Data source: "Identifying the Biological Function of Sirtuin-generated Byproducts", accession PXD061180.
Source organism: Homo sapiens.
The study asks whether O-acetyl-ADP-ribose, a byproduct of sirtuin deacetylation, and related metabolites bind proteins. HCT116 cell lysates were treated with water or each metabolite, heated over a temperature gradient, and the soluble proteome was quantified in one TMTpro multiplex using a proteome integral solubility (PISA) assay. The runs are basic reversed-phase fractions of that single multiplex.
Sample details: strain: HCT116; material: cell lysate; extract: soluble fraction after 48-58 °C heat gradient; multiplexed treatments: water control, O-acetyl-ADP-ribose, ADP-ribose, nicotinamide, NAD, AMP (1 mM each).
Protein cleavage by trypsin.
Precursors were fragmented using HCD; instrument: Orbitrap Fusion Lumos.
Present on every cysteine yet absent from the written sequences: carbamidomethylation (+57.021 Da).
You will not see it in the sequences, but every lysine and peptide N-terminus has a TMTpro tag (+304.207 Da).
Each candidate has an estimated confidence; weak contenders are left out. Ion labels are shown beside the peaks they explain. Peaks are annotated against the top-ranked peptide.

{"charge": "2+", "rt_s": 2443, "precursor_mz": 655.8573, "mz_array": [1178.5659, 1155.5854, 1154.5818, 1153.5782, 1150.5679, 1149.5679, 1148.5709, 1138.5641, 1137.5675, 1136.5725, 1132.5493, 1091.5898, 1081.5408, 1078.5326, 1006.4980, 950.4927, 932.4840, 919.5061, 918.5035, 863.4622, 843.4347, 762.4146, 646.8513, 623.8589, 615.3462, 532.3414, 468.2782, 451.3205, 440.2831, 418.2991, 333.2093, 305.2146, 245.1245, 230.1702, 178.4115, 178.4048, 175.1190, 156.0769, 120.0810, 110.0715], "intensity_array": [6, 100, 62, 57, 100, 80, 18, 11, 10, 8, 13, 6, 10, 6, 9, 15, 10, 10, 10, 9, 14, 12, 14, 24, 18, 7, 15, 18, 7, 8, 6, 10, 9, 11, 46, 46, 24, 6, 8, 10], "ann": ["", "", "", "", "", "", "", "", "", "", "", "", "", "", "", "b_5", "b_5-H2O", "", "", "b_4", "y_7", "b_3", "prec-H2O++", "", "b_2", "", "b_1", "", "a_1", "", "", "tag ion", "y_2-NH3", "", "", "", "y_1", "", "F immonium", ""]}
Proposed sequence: YFFTSVSR
Chance of being right: 99%
Modifications: only the fixed ones; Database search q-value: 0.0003; Source protein: HLA class I histocompatibility antigen, A alpha chain (HLA-A, P04439); Protein positions: 31-38; Taxon: Homo sapiens; Neutral mass: 1309.700 Da